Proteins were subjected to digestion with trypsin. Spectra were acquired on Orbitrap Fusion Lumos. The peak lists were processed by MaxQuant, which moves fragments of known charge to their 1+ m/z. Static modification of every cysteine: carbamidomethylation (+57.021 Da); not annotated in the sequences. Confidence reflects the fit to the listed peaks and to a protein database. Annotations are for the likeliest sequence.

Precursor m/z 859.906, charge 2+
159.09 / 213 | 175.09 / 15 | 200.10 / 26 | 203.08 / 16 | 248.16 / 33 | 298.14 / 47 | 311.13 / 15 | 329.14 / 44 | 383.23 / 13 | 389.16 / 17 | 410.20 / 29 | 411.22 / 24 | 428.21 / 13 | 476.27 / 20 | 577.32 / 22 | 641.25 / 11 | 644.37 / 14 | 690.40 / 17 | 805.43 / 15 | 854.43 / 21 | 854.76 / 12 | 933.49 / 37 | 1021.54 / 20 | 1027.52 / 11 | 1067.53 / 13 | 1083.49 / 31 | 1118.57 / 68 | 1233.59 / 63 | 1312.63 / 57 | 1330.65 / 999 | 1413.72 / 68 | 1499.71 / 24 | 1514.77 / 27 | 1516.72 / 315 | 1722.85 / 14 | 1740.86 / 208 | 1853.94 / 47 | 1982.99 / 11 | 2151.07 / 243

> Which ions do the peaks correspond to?
- 248.16: y2
- 476.27: y4
- 577.32: y5
- 690.40: y6
- 805.43: y7
- 933.49: y8
- 1118.57: y10
- 1233.59: y11
- 1330.65: y12
- 1516.72: y13
- 203.08: b2
- 389.16: b3
- 1312.63: y12-H2O
- 1499.71: y13-NH3
- 175.09: a2
- 641.25: internal PDGQQD
- 159.09: W immonium

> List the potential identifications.
AMWPDGQQDITEVTK
Conf.: 99%